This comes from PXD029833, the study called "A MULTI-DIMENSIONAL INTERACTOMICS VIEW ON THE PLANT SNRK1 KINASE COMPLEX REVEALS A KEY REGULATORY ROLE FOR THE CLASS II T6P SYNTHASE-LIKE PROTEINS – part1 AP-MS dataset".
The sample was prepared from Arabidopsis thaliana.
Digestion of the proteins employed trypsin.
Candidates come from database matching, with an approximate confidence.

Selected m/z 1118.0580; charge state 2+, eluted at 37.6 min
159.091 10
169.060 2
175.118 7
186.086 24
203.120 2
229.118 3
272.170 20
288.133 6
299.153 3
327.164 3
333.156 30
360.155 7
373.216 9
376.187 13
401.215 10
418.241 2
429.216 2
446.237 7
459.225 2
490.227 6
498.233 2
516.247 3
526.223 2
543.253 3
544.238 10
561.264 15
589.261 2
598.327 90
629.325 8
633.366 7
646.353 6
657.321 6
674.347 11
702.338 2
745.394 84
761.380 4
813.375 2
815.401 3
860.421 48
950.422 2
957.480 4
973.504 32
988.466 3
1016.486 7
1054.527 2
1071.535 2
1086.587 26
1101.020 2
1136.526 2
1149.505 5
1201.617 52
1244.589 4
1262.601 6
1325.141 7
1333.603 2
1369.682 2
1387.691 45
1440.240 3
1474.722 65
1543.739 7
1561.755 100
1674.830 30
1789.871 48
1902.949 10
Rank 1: ANFLDLSSWDLLDFPQTPR (confident, 99%)
Modifications: none | Calculated mass: 2234.1008 Da | Share of listed intensity explained: 91% | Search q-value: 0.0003 | Order taken from the database: A1-N2, P15-Q16
Peak annotations: 159.091 is Imm-W | 169.060 is b2-17 | 175.118 is y1 | 186.086 is b2 | 229.118 is int. LD | 272.170 is y2 | 327.164 is int. PQT | 333.156 is b3 | 360.155 is int. DFP | 373.216 is y3 | 376.187 is int. FLD | 418.241 is a4 | 429.216 is b4-17 | 446.237 is b4 | 490.227 is int. NFLD | 543.253 is b5-18 | 544.238 is b5-17 | 561.264 is b5 | 598.327 is y5 | 646.353 is a6 | 657.321 is b6-17 | 674.347 is b6 | 745.394 is y6 | 761.380 is b7 | 860.421 is y7 | 973.504 is y8 | 1016.486 is b9-18 | 1086.587 is y9 | 1149.505 is b10 | 1201.617 is y10 | 1244.589 is b11-18 | 1262.601 is b11 | 1369.682 is y11-18 | 1387.691 is y11 | 1474.722 is y12 | 1543.739 is y13-18 | 1561.755 is y13 | 1674.830 is y14 | 1789.871 is y15 | 1902.949 is y16